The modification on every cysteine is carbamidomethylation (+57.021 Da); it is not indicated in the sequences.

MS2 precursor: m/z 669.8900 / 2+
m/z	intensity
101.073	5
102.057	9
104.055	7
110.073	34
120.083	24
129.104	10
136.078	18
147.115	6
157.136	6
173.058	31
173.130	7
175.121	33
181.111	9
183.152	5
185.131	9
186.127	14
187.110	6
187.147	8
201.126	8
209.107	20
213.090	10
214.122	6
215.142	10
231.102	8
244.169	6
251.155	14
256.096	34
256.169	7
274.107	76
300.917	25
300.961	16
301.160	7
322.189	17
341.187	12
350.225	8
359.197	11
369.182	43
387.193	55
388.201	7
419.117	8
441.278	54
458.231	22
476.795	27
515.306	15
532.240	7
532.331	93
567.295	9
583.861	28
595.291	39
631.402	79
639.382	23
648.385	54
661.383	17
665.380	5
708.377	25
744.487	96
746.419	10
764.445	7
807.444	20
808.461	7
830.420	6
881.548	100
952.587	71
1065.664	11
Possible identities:
1. [Carbamyl]-ETIAHLVPLFR (confidence 90%)
Chemical formula: C62H99N17O16; Monoisotopic mass: 1337.7456 Da; Species: Brochothrix thermosphacta; Order not shown by the fragments: P8-L9
Peaks accounted for:
y7: 881.55
y6: 744.49
y4: 532.33
y5: 631.40
b2: 274.11
y8: 952.59
b3: 387.19
y7^2+: 441.28
b3-H2O: 369.18
b5: 595.29
b2-H2O: 256.10
imm(H): 110.07
y1: 175.12
b1: 173.06
y10^2+: 583.86
y8^2+: 476.80
b6: 708.38
imm(F): 120.08
b4: 458.23
int(AH): 209.11
b7: 807.44
y2: 322.19
y4-NH3: 515.31
int(HL): 251.16
a3: 359.20
y9: 1065.66
int(TI): 215.14
a5: 567.30
int(IA): 185.13
imm(E): 102.06
int(AH-CO): 181.11
int(TI-CO): 187.15
int(HLV): 350.23
int(IA-CO): 157.14

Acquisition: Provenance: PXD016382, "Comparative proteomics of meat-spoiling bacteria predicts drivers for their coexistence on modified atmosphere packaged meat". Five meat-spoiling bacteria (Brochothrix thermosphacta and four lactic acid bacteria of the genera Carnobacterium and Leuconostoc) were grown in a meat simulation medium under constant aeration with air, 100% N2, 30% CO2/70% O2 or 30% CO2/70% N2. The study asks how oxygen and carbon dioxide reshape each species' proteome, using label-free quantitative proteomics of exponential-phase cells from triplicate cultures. Experimental condition: material: bacterial cells; medium: meat simulation medium; time: exponential growth phase. Digestion enzyme: trypsin. The instrument was Q Exactive HF-X, and the fragmentation method was HCD.